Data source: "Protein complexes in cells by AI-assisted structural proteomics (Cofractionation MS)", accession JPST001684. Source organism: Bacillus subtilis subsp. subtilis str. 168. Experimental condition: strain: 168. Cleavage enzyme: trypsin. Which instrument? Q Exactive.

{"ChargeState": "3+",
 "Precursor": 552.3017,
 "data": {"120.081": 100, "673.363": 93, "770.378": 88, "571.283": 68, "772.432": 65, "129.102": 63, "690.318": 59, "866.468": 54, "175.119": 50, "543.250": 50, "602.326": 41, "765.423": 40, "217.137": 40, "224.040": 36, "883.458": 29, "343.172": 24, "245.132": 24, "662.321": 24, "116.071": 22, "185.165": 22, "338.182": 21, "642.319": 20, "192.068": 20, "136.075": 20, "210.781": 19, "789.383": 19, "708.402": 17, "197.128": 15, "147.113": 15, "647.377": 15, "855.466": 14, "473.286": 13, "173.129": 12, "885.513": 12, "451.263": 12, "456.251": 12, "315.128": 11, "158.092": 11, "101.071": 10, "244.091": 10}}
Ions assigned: -
Proposed peptides: no peptide assigned
Measured neutral mass: 1653.883 Da